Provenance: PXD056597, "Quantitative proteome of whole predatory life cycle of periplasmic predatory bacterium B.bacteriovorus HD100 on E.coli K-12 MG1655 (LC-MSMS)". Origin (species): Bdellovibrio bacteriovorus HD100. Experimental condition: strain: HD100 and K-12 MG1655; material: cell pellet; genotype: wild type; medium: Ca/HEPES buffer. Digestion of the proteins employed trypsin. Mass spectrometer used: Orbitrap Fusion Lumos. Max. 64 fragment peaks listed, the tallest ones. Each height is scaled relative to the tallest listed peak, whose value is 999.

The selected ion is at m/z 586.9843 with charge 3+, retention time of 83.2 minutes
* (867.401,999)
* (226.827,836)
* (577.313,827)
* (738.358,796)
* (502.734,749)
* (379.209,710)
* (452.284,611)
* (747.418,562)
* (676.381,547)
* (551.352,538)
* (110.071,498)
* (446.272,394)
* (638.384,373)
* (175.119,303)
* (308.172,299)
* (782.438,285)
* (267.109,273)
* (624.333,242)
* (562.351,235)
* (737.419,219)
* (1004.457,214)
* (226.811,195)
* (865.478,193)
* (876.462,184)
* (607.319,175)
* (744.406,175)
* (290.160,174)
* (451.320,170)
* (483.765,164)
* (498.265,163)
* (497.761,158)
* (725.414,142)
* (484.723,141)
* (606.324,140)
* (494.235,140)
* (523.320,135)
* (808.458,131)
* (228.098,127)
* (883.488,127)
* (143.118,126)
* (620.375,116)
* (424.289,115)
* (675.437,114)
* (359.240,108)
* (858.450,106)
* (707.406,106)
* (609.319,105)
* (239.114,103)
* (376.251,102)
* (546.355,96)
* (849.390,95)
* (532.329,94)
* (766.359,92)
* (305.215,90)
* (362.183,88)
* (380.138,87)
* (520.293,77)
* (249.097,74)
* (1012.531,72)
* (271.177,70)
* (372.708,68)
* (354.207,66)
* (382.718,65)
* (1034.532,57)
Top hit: [+304.2071]-FVSSGTEAVMSALR
Confidence: 99%
Other contenders: none
Chemical formula: C70[13C]7H128N18[15N]2O24S
Share of listed intensity explained: 38%
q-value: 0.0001
Species: Bdellovibrio bacteriovorus
Observed mass: 1757.931 Da
Order not shown by the fragments: A12-L13
Peak annotations:
- 175.119: y1 +R
- 359.240: y3 +AL
- 446.272: y4 +S
- 577.313: y5 +M
- 676.381: y6 +V
- 747.418: y7 +A
- 876.462: y8 +E
- 1034.532: y10 +GT
- 452.284: b1 +[+304.2071]-F
- 551.352: b2 +V
- 638.384: b3 +S
- 725.414: b4 +S
- 782.438: b5 +G
- 883.488: b6 +T
- 1012.531: b7 +E
- 271.177: y2-17
- 858.450: y8-18
- 620.375: b3-18
- 707.406: b4-18
- 865.478: b6-18
- 424.289: a1
- 305.215: tag ion